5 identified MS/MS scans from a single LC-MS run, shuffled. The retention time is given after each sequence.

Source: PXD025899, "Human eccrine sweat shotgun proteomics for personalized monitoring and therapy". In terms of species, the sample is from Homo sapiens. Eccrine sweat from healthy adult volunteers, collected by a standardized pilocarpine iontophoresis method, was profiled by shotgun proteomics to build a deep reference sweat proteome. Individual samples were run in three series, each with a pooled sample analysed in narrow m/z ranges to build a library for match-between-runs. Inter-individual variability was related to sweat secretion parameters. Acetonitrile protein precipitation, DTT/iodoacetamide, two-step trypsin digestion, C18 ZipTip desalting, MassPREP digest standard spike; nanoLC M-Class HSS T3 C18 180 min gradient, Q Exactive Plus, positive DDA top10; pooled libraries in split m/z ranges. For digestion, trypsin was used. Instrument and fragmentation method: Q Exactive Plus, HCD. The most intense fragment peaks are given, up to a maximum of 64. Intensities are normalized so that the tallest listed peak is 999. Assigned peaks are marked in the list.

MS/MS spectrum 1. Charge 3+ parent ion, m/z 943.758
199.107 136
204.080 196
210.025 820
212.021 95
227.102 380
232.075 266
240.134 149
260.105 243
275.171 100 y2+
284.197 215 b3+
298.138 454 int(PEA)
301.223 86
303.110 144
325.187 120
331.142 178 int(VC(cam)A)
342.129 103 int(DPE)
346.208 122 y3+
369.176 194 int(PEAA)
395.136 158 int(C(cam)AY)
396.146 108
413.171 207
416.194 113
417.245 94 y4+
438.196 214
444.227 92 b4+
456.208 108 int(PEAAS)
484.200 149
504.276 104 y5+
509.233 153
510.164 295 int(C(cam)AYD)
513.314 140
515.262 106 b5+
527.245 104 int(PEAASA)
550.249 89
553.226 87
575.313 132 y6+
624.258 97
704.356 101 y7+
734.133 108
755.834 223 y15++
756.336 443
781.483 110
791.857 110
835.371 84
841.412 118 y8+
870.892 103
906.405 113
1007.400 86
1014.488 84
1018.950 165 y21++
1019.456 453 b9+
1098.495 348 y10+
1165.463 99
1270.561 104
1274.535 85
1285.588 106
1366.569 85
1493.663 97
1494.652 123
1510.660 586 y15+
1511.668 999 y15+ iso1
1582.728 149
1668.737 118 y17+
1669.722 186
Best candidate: ALVC(cam)AYDPEAASAPGSGNPC(cam)HEASAAQK, probability 99%
Elution time: 50.5 minutes

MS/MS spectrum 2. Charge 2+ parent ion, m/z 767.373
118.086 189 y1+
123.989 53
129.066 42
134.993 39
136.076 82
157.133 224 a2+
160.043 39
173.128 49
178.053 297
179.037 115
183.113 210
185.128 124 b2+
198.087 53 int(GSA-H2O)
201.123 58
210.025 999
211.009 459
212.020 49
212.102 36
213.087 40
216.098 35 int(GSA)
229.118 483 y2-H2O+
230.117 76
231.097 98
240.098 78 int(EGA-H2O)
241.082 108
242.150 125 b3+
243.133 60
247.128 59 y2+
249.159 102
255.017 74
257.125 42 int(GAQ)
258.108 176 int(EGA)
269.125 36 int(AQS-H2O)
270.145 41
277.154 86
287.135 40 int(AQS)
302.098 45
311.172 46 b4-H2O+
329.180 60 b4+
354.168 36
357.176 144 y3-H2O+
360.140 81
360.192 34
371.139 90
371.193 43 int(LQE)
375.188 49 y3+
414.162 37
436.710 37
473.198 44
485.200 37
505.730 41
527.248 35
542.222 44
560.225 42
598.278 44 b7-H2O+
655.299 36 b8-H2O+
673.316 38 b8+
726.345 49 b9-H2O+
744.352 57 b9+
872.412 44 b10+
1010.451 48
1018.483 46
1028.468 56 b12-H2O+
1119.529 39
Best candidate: AIGSASEGAQSSLQEV, probability 99%
Elution time: 51.3 minutes

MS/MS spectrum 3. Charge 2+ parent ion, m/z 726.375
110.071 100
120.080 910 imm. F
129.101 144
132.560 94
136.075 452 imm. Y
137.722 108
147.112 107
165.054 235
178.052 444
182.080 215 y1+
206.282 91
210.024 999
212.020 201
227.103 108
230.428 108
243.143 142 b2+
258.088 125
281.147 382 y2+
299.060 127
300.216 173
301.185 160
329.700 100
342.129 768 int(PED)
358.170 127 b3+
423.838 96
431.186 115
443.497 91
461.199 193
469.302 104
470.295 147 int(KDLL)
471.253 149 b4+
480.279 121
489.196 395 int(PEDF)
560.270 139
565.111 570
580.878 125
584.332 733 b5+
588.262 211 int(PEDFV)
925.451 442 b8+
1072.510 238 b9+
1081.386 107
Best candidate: NKDLLPEDFVVY, probability 99%
Elution time: 104.6 minutes

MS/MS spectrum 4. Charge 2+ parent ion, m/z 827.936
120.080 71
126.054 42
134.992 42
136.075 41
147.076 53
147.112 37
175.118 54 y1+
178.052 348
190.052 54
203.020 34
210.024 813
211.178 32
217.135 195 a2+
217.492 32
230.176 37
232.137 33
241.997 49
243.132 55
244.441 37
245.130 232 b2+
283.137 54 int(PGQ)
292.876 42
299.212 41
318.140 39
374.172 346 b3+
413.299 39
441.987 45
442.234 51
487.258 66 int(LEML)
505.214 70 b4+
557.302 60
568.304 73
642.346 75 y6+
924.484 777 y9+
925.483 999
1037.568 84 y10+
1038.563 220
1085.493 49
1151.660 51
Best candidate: MLEMLLPGQPEAVAR, probability 99%
Elution time: 94.1 minutes

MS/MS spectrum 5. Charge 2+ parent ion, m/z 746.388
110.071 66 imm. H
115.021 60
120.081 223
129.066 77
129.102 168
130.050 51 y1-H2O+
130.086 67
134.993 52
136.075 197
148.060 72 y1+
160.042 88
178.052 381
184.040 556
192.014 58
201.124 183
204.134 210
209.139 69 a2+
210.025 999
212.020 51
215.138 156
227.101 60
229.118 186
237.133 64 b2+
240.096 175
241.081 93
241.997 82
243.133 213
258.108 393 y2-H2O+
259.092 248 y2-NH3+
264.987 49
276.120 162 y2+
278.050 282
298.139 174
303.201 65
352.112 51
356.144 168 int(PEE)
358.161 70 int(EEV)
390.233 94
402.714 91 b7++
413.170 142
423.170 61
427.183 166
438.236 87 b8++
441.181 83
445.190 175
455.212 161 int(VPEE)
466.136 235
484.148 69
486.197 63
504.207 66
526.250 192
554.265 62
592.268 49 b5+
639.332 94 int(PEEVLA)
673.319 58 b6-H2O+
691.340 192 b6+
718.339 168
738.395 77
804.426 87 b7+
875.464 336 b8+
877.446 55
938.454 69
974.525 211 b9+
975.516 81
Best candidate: HVPEEVLAVLEQE, probability 99%
Elution time: 100.5 minutes